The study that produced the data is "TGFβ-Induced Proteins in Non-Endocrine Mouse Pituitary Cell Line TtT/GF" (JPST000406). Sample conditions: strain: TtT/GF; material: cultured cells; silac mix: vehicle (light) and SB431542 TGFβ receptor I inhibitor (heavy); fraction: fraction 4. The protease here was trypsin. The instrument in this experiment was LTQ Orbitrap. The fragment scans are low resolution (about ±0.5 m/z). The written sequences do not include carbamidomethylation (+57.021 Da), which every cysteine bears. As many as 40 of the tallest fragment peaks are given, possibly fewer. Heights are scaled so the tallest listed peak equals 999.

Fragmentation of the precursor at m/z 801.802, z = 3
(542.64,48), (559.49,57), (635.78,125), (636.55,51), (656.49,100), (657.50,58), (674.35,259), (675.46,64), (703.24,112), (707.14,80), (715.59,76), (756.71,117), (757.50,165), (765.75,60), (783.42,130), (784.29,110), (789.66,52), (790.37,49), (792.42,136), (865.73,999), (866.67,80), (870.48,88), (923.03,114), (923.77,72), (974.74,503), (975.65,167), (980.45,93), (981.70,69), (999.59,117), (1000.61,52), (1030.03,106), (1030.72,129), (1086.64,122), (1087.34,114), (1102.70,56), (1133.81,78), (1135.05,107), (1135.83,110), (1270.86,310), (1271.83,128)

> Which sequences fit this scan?
K[+6.0201]PLVDDPVEK[+6.0201]PAQPIEVLLER[+6.0201], 99%

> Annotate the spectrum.
b5 559.49
y11++ or y5 635.78
b6-H2O 656.49
b6 674.35
b6 13C 675.46
y12++ 703.24
b13++ 715.59
y20+++ 757.50
y15++ 865.73
b8 870.48
y16++ 923.03
y8 974.74
y8 13C 975.65
y17++ 980.45
b9-H2O 981.70
b9 999.59
b9 13C 1000.61
y18++ 1030.03
y19++ 1086.64
y9 1102.70
b10 1133.81
y20++ 1135.05
y11 1270.86
y11 13C 1271.83